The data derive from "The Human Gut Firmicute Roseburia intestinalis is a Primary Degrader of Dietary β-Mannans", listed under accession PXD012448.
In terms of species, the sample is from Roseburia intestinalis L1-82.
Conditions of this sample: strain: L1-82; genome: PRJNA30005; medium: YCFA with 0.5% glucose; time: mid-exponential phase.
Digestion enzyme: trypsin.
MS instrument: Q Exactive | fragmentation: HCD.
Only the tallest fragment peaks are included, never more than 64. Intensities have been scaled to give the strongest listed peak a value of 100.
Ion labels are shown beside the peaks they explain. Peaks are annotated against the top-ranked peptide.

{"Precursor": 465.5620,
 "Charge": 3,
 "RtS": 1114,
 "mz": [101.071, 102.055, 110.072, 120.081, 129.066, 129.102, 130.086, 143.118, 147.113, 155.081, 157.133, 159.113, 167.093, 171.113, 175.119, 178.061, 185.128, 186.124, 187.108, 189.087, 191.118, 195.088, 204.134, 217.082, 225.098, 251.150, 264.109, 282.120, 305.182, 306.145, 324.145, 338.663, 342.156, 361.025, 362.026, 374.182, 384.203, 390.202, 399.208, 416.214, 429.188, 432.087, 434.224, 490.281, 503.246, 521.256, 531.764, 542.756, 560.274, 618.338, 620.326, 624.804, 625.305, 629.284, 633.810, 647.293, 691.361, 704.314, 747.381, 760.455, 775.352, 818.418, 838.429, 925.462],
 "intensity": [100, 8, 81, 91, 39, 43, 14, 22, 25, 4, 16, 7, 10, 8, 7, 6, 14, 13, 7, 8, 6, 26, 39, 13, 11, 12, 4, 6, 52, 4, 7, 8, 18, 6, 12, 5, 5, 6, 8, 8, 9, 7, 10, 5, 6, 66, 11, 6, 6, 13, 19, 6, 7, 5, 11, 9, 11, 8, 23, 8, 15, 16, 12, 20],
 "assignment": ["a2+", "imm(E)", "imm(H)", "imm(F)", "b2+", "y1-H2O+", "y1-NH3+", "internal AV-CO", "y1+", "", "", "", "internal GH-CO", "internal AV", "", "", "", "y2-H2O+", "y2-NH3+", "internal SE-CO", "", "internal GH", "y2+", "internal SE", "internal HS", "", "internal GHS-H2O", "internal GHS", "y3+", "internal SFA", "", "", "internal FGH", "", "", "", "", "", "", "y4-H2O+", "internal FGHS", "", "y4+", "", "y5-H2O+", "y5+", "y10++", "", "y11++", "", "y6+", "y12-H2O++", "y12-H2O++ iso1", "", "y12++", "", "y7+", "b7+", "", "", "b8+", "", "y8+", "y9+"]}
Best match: GAFGHSFAVSETGK
Confidence: high
Molecular formula: C62H91N17O20
Calculated monoisotopic mass: 1393.6626 Da
Mass error: +1.1 ppm
Intensity explained: 80%
Cleavages seen: 12 of 13
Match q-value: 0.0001
Protein: Peptidase, M56 family (RIL182_03227, C7G782)
Location: 435-448
Taxon: Roseburia intestinalis
Measured neutral mass: 1393.664 Da
Order not fixed by the main ion series: G1-A2